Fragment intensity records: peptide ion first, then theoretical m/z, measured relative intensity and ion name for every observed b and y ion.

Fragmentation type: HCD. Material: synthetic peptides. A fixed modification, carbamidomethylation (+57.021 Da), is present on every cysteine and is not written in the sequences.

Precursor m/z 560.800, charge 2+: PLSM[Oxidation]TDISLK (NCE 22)
147.113(12) <y1>
211.144(48) <b2>
260.197(4) <y2>
298.176(4) <b3>
347.229(7) <y3>
445.212(4) <b4>
455.731(7) <y8^2>
460.313(25) <y4>
512.273(10) <y9^2>
546.259(1) <b5>
575.340(1) <y5>
661.286(20) <b6>
676.388(7) <y6>
774.370(5) <b7>
823.423(7) <y7>
861.402(5) <b8>
910.455(100) <y8>
974.486(6) <b9>
1023.539(18) <y9>

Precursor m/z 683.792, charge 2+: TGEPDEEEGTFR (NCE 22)
159.076(11) <b2>
175.119(1) <y1>
288.119(30) <b3>
322.187(2) <y2>
480.257(5) <y4>
500.199(1) <b5>
540.236(100) <y9^2>
604.757(7) <y10^2>
609.299(5) <y5>
629.241(2) <b6>
633.268(1) <y11^2>
738.342(5) <y6>
758.284(1) <b7>
867.384(3) <y7>
887.326(1) <b8>
982.411(3) <y8>
1079.464(39) <y9>

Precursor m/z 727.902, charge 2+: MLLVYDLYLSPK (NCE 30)
147.113(3) <y1>
244.166(16) <y2>
245.132(99) <b2>
331.198(28) <y3>
358.216(58) <b3>
444.282(8) <y4>
457.284(7) <b4>
607.345(9) <y5>
720.429(15) <y6>
835.456(25) <y7>
998.519(100) <y8>
1097.588(60) <y9>
1210.672(50) <y10>
1323.756(5) <y11>

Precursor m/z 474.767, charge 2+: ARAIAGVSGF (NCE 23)
166.086(68) <y1>
223.108(61) <y2>
310.140(56) <y3>
320.200(6) <b7^2>
363.716(6) <b8^2>
392.227(5) <b9^2>
409.208(2) <y4>
412.267(9) <b4>
483.304(10) <b5>
537.267(5) <y6>
540.325(11) <b6>
639.394(100) <b7>
726.426(58) <b8>
783.447(49) <b9>

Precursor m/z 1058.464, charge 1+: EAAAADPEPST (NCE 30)
201.087(5) <b2>
207.098(5) <y2>
272.124(12) <b3>
304.150(100) <y3>
343.161(7) <b4>
414.198(5) <b5>
433.193(3) <y4>
529.225(13) <b6>
530.246(31) <y5>
645.273(6) <y6>
755.321(10) <b8>

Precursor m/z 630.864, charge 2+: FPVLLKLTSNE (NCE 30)
148.060(20) <y1>
245.128(81) <b2>
262.103(23) <y2>
344.197(48) <b3>
349.135(10) <y3>
450.183(8) <y4>
457.281(23) <b4>
557.329(100) <y10^2>
563.267(9) <y5>
570.365(20) <b5>
691.362(41) <y6>
698.460(7) <b6>
804.446(65) <y7>
811.544(9) <b7>
912.592(9) <b8>
917.530(96) <y8>
1016.599(63) <y9>
1113.651(17) <y10>

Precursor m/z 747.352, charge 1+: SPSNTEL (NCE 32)
185.092(100) <b2>
261.145(15) <y2>
272.124(43) <b3>
386.167(65) <b4>
487.215(95) <b5>
616.257(66) <b6>
660.320(36) <y6>